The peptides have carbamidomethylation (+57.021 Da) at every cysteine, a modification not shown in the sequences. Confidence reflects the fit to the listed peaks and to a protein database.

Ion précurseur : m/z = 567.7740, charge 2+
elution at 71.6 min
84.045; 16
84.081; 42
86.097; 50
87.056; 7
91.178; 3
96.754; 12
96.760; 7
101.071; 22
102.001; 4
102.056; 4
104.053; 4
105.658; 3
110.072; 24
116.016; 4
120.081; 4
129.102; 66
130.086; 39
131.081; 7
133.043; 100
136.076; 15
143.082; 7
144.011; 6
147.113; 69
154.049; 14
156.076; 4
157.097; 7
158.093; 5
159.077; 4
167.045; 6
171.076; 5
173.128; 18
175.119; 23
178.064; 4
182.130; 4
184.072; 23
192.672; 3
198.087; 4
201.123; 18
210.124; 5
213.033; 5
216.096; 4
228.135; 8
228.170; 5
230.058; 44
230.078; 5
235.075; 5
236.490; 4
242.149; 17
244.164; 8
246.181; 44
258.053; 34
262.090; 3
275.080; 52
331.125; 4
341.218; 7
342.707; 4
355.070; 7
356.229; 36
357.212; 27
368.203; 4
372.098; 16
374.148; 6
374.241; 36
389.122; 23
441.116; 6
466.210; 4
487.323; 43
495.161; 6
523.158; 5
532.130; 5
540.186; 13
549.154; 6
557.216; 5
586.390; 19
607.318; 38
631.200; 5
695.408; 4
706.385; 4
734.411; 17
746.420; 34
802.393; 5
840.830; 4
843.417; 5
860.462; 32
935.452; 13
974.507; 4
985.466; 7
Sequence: CNNCVIQVK (confident)
Mods: only the fixed ones
Matched intensity: 65%
Backbone bonds with an ion: 8 of 8
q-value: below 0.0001
From protein: C-CAP/cofactor C-like domain-containing protein (TRIADDRAFT_63338, B3S128)
Protein positions: 319-327
Precursor neutral mass: 1133.533 Da
Order taken from the database: none
Fragment ions:
y1	147.11
y2	246.18
y3	374.24
y4	487.32
y4²⁺	244.16
y5	586.39
y6	746.42
y7	860.46
y8	974.51
b2	275.08
b3	389.12
b4	549.15
y1-H2O	129.10
y1-NH3	130.09
y2-H2O	228.17
y3-H2O	356.23
y3-NH3	357.21
b2-NH3	258.05
b3-NH3	372.10
b4-NH3	532.13
b5-NH3	631.20
a1	133.04
QV internal	228.14
IQ internal	242.15
VIQ internal	341.22
NCV internal	374.15
imm Q-NH3	84.05
imm K-NH3	84.08
imm L/I	86.10
imm N	87.06
imm Q	101.07

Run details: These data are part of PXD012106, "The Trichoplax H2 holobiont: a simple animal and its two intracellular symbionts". Organism(s): Trichoplax sp. H2. Recorded for this sample: material: whole animals. Protein digestion was performed with trypsin. Recorded with HCD fragmentation (instrument: Q Exactive).